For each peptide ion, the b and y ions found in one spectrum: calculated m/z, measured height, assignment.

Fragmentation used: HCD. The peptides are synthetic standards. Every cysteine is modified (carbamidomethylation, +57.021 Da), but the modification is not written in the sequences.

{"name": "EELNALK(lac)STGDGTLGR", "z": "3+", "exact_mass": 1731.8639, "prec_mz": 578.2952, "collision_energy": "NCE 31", "peakList": [
  {"mz": 175.119, "y": 237, "label": "y1"},
  {"mz": 223.640, "y": 11, "label": "y4++"},
  {"mz": 232.140, "y": 286, "label": "y2"},
  {"mz": 252.150, "y": 4, "label": "y5++"},
  {"mz": 259.092, "y": 260, "label": "b2"},
  {"mz": 309.664, "y": 9, "label": "y6++"},
  {"mz": 338.175, "y": 26, "label": "y7++"},
  {"mz": 345.224, "y": 164, "label": "y3"},
  {"mz": 372.177, "y": 104, "label": "b3"},
  {"mz": 388.698, "y": 30, "label": "y8++"},
  {"mz": 435.732, "y": 35, "label": "b7++"},
  {"mz": 446.272, "y": 113, "label": "y4"},
  {"mz": 479.248, "y": 50, "label": "b8++"},
  {"mz": 486.219, "y": 82, "label": "b4"},
  {"mz": 503.294, "y": 890, "label": "y5"},
  {"mz": 557.257, "y": 326, "label": "b5"},
  {"mz": 588.815, "y": 32, "label": "y11++"},
  {"mz": 618.321, "y": 321, "label": "y6"},
  {"mz": 624.333, "y": 59, "label": "y12++"},
  {"mz": 670.341, "y": 163, "label": "b6"},
  {"mz": 675.342, "y": 1000, "label": "y7"},
  {"mz": 681.355, "y": 37, "label": "y13++"},
  {"mz": 776.390, "y": 401, "label": "y8"},
  {"mz": 802.418, "y": 5, "label": "y15++"},
  {"mz": 863.422, "y": 889, "label": "y9"},
  {"mz": 870.457, "y": 18, "label": "b7"},
  {"mz": 957.489, "y": 25, "label": "b8"},
  {"mz": 1063.538, "y": 130, "label": "y10"},
  {"mz": 1287.606, "y": 20, "label": "b12"}
]}

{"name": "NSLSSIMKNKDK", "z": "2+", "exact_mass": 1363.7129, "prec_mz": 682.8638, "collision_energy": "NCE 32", "peakList": [
  {"mz": 147.113, "y": 152, "label": "y1"},
  {"mz": 202.082, "y": 133, "label": "b2"},
  {"mz": 262.140, "y": 13, "label": "y2"},
  {"mz": 315.166, "y": 54, "label": "b3"},
  {"mz": 402.198, "y": 674, "label": "b4"},
  {"mz": 488.250, "y": 93, "label": "b9++"},
  {"mz": 489.230, "y": 47, "label": "b5"},
  {"mz": 582.326, "y": 179, "label": "y10++"},
  {"mz": 602.314, "y": 163, "label": "b6"},
  {"mz": 632.373, "y": 597, "label": "y5"},
  {"mz": 733.355, "y": 70, "label": "b7"},
  {"mz": 763.413, "y": 1000, "label": "y6"},
  {"mz": 963.529, "y": 500, "label": "y8"},
  {"mz": 1163.645, "y": 108, "label": "y10"}
]}

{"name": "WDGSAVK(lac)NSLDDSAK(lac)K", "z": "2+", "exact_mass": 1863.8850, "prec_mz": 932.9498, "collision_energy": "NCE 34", "peakList": [
  {"mz": 147.113, "y": 148, "label": "y1"},
  {"mz": 302.114, "y": 178, "label": "b2"},
  {"mz": 347.229, "y": 484, "label": "y2"},
  {"mz": 359.135, "y": 111, "label": "b3"},
  {"mz": 418.266, "y": 154, "label": "y3"},
  {"mz": 446.167, "y": 60, "label": "b4"},
  {"mz": 505.298, "y": 445, "label": "y4"},
  {"mz": 517.204, "y": 101, "label": "b5"},
  {"mz": 616.273, "y": 85, "label": "b6"},
  {"mz": 620.325, "y": 309, "label": "y5"},
  {"mz": 625.317, "y": 61, "label": "y10++"},
  {"mz": 735.352, "y": 379, "label": "y6"},
  {"mz": 816.389, "y": 51, "label": "b7"},
  {"mz": 848.436, "y": 197, "label": "y7"},
  {"mz": 935.468, "y": 438, "label": "y8"},
  {"mz": 1049.511, "y": 828, "label": "y9"},
  {"mz": 1249.627, "y": 1000, "label": "y10"},
  {"mz": 1348.695, "y": 365, "label": "y11"},
  {"mz": 1419.733, "y": 218, "label": "y12"},
  {"mz": 1506.765, "y": 30, "label": "y13"},
  {"mz": 1563.786, "y": 83, "label": "y14"},
  {"mz": 1678.813, "y": 96, "label": "y15"}
]}

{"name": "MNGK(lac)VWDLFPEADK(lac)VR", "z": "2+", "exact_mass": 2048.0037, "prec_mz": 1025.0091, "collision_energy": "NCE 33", "peakList": [
  {"mz": 175.119, "y": 439, "label": "y1"},
  {"mz": 246.091, "y": 90, "label": "b2"},
  {"mz": 303.112, "y": 181, "label": "b3"},
  {"mz": 474.303, "y": 300, "label": "y3"},
  {"mz": 503.228, "y": 239, "label": "b4"},
  {"mz": 660.367, "y": 96, "label": "y5"},
  {"mz": 886.463, "y": 1000, "label": "y7"},
  {"mz": 1033.531, "y": 561, "label": "y8"},
  {"mz": 1146.615, "y": 498, "label": "y9"},
  {"mz": 1260.608, "y": 74, "label": "b10"},
  {"mz": 1261.642, "y": 534, "label": "y10"},
  {"mz": 1447.722, "y": 875, "label": "y11"},
  {"mz": 1546.790, "y": 316, "label": "y12"}
]}